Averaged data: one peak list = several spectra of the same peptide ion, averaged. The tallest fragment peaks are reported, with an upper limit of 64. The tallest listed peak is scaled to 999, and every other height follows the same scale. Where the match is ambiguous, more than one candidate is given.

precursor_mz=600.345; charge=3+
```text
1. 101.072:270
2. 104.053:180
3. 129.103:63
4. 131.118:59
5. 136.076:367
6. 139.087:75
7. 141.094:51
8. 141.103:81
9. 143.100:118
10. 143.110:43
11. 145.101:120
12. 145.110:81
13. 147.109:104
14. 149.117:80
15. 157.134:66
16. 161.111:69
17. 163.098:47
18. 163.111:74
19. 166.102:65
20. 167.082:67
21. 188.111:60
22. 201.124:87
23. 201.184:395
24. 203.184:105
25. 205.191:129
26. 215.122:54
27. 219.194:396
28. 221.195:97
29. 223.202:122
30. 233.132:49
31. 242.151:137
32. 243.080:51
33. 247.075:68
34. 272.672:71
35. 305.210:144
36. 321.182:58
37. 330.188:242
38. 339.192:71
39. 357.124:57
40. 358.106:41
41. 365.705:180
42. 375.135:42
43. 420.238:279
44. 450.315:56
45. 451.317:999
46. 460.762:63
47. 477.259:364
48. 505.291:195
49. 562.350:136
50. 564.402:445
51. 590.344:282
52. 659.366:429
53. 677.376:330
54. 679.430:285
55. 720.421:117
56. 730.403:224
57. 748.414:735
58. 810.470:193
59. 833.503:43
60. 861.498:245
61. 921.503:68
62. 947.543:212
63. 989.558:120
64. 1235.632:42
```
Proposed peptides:
* [iTRAQ8plex]-DGISALQMDIK[iTRAQ8plex]: 0.99
Chemical formula: C64[13C]14H135N19[15N]2O24S | Calculated monoisotopic mass: 1798.0120 Da | Explained intensity: 60% | Backbone bonds with an ion: 10 of 10 | Residues whose order the peaks leave open: none
Ion assignments: 101.072 [Imm-Q], 104.053 [Imm-M], 201.124 [IS internal], 242.151 [LQ internal], 247.075 [MD internal], 305.210 [tag ion], 375.135 [QMD internal], 420.238 [b1], 451.317 [y1], 460.762 [y5-H2O 2+], 477.259 [b2], 562.350 [a3], 564.402 [y2], 590.344 [b3], 659.366 [b4-H2O], 677.376 [b4], 679.430 [y3], 720.421 [a5], 730.403 [b5-H2O], 748.414 [b5], 810.470 [y4], 833.503 [a6], 861.498 [b6], 921.503 [y5-NH3], 989.558 [b7], 1235.632 [b9]

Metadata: Sampled organism(s): Escherichia coli. Fragmentation | HCD.